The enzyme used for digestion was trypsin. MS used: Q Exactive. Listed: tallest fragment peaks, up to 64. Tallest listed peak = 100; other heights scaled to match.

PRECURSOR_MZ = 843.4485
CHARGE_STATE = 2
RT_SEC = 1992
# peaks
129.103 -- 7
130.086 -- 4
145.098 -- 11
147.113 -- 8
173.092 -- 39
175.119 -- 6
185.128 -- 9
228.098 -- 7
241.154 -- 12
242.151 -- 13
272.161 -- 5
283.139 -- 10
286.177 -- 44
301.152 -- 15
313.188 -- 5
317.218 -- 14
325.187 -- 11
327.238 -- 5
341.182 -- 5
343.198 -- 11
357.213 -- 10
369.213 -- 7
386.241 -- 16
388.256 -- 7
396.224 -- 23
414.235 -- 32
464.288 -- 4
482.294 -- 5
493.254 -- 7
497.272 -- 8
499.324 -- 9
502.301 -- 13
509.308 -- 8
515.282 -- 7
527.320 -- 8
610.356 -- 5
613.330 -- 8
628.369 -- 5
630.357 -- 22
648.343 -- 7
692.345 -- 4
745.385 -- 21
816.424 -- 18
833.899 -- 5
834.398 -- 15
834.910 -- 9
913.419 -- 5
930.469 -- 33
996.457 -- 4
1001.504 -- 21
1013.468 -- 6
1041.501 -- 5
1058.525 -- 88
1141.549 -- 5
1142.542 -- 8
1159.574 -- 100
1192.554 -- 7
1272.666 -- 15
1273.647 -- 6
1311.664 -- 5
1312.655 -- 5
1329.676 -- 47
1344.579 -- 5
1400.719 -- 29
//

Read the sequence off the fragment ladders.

The 2+ precursor at m/z 843.4485 corresponds to a neutral mass of 1684.882 Da.

The y series is read from the C-terminus and starts from water plus a proton (19.018):
y1 147.113: +128.095 = K
y3 317.218: +170.105 = a mass that would fit A + V, or G + L/I
y4 388.256: +71.038 = A
y5 502.301: +114.045 = N
y6 630.357: +128.056 = Q
y7 745.385: +115.028 = D
y8 816.424: +71.039 = A
y9 930.469: +114.045 = N
y10 1001.504: +71.035 = A
y11 1058.525: +57.021 = G
y12 1159.574: +101.049 = T
y13 1272.666: +113.092 = L/I
y14 1329.676: +57.010 = G
y15 1400.719: +71.043 = A
What remains between the final y ion and the whole peptide (MH+)? 285.17 = an unassigned stretch

b fragments, read from the N-terminus, starting with one proton (1.007):
b2 173.092: +172.085 = a mass that would fit A + T
b3 286.177: +113.085 = L/I
b4 357.213: +71.036 = A
b5 414.235: +57.022 = G
b6 527.320: +113.085 = L/I
b7 628.369: +101.049 = T

So far the sequence reads [172.085 Da]LAGLTGANADQNA[170.105 Da]K, with masses in place of the unread parts. Mass does not tell L from I, so L stands for either.

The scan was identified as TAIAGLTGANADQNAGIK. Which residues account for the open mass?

Gap 172.085 -> TA (172.085)
Gap 170.105 -> GI (170.106)
Its calculated mass is 1684.874 Da, and the precursor gives 1684.882.

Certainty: 99%
Peak identities: 129.103 = y1-H2O; 130.086 = y1-NH3; 145.098 = a2; 147.113 = y1; 173.092 = b2; 185.128 = internal-AI; 242.151 = internal-IAG; 272.161 = internal-GLT; 286.177 = b3; 313.188 = internal-AIAG; 317.218 = y3; 343.198 = internal-AGLT; 357.213 = b4; 386.241 = a5; 388.256 = y4; 396.224 = b5-H2O; 414.235 = b5; 499.324 = a6; 502.301 = y5; 509.308 = b6-H2O; 527.320 = b6; 610.356 = b7-H2O; 613.330 = y6-NH3; 628.369 = b7; 630.357 = y6; 692.345 = y15-NH3++; 745.385 = y7; 816.424 = y8; 930.469 = y9; 1001.504 = y10; 1041.501 = y11-NH3; 1058.525 = y11; 1142.542 = y12-NH3; 1159.574 = y12; 1272.666 = y13; 1311.664 = y14-H2O; 1312.655 = y14-NH3; 1329.676 = y14; 1400.719 = y15